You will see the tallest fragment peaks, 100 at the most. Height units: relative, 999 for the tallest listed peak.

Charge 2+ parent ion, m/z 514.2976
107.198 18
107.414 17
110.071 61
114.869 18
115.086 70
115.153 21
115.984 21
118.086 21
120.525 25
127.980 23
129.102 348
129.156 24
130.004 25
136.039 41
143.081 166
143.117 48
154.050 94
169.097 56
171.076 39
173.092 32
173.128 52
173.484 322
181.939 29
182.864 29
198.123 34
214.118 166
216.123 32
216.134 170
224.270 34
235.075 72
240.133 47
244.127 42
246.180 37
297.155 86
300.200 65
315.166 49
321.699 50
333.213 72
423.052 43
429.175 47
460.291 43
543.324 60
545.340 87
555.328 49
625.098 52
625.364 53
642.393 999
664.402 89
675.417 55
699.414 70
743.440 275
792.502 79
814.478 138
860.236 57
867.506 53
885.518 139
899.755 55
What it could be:
- AAAATPAVRTV - 0.99
Mods: none | Molecular formula: C44H78N14O14 | Calculated monoisotopic mass: 1026.5822 Da | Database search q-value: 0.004
Peak annotations: 118.086: y1+; 545.340: y5+; 642.393: y6+; 321.699: y6++; 743.440: y7+; 814.478: y8+; 885.518: y9+; 143.081: b2+; 214.118: b3+; 625.364: y6-NH3+; 867.506: y9-H2O+; 115.086: a2+; 169.097: int(PA); 173.092: int(AT); 244.127: int(AAT); 315.166: int(AAAT)

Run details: Origin (species): Homo sapiens. Recorded for this sample: run type: fraction series; strain: SK-N-MC expressing HLA-A*02:01; material: cells; health: Ewing sarcoma; treatment: untreated; extract: HLA class I peptides (bb7.2 immunoprecipitation); fraction: 10. The workflow contained no protease digestion step. Instrument: Orbitrap Fusion.